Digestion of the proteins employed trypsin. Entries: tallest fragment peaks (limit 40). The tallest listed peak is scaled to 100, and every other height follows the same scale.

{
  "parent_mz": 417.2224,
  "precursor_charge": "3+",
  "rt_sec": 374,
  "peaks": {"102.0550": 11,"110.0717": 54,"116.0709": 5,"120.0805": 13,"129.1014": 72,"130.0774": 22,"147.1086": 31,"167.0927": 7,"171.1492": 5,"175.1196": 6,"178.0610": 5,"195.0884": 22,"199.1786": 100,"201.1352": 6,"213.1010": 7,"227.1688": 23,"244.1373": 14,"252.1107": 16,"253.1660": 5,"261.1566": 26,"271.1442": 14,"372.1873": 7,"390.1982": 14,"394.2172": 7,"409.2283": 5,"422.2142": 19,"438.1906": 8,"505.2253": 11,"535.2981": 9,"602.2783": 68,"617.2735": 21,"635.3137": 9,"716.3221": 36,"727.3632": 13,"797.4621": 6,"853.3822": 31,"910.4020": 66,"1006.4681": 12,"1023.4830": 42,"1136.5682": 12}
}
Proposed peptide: IIIGHNPDENK
Posterior probability: 99%
Modifications: none
Precursor mass error: -0.7 ppm
Bond coverage: 9 of 10
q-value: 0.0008
Precursor neutral mass: 1248.645 Da
Residues the ladder does not order: N10-K11
Assigned peaks: 261.1566: y2; 390.1982: y3; 505.2253: y4; 602.2783: y5; 716.3221: y6; 853.3822: y7; 910.4020: y8; 1023.4830: y9; 1136.5682: y10; 129.1014: y1-H2O; 372.1873: y3-H2O; 1006.4681: y9-NH3; 199.1786: a2; 167.0927: internal GH-CO; 195.0884: internal GH; 252.1107: internal HN; 422.2142: internal IGHN; 102.0550: imm(E); 110.0717: imm(H)